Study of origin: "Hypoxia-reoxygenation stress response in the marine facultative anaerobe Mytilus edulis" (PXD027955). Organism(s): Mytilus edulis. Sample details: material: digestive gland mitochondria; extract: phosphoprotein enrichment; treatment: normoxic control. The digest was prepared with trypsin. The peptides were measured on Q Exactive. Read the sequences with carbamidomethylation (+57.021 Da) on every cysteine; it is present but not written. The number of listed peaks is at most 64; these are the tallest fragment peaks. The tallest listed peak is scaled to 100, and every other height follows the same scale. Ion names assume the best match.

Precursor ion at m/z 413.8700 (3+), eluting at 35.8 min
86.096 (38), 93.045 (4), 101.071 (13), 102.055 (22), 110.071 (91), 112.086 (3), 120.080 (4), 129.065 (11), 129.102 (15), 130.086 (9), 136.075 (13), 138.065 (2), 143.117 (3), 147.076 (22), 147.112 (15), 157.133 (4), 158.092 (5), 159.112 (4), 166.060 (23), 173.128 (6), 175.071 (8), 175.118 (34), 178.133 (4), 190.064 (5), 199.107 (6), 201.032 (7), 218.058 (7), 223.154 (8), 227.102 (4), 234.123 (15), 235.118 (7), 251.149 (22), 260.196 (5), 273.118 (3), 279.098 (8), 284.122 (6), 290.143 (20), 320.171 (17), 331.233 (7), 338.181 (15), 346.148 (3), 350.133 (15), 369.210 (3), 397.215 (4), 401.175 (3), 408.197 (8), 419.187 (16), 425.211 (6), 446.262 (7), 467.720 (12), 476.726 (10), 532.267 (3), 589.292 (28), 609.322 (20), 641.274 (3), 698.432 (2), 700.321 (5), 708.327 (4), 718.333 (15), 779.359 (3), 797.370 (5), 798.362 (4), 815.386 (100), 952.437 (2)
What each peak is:
175.118	y1 +R
290.143	y2 +D
419.187	y3 +E
532.267	y4 +L
589.292	y5 +G
718.333	y6 +E
815.386	y7 +P
408.197	y7(2+)
952.437	y8 +H
476.726	y8(2+)
175.071	b2 +SS
425.211	b4 +IH
708.327	b7 +PEG
158.092	y1-17
273.118	y2-17
401.175	y3-18
700.321	y6-18
797.370	y7-18
798.362	y7-17
467.720	y8-18(2+)
147.076	a2
397.215	a4
199.107	internal PE-28
223.154	internal IH-28
227.102	internal PE
235.118	internal HP
251.149	internal IH
284.122	internal PEG
320.171	internal SIH-18
338.181	internal SIH
641.274	internal PEGLED
86.096	imm. L/I
102.055	imm. E
110.071	imm. H
112.086	imm. R-17
Peptide: SSIHPEGLEDR (confidence 99%)
Modifications: none | Elemental formula: C51H82N16O20 | Precursor error: -0.8 ppm | Matched intensity: 70% | Backbone bonds with an ion: 9 of 10 | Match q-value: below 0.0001 | From protein: Integrin beta (MEDL_52080, A0A8S3UF43) | Residues: 180-190 | Species: Mytilus edulis | Neutral mass: 1238.588 Da | Residues whose order the peaks leave open: none